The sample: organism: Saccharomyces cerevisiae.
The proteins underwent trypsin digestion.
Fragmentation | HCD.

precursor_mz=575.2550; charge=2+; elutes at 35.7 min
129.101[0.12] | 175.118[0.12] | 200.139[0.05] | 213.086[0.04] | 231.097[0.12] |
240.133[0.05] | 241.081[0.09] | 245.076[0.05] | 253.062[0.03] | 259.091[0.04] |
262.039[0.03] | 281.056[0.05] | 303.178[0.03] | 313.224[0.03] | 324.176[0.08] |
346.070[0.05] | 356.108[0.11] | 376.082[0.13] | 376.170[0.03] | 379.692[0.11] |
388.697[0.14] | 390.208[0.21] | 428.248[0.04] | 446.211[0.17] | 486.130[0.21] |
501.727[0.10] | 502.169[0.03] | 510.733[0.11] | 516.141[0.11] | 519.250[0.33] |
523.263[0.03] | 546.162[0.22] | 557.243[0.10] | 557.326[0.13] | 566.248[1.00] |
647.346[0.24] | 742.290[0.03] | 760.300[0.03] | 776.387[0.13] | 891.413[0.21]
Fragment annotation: 175.118 y1; 303.178 y2; 390.208 y3; 519.250 y4; 647.346 y5; 324.176 y5 2+; 776.387 y6; 388.697 y6 2+; 891.413 y7; 446.211 y7 2+; 510.733 y8 2+; 259.091 b2; 760.300 b6; 379.692 y6-H2O 2+; 501.727 y8-H2O 2+; 241.081 b2-H2O; 356.108 b3-H2O; 742.290 b6-H2O; 231.097 a2; 566.248 prec-H2O 2+; 245.076 internal ED
Candidates, best first:
- EEDEKESQR 0.99
Chemical formula: C44H72N14O22
Theoretical neutral mass: 1148.4946 Da
Error: +0.8 ppm
Matched intensity: 70%
Neutral mass: 1148.495 Da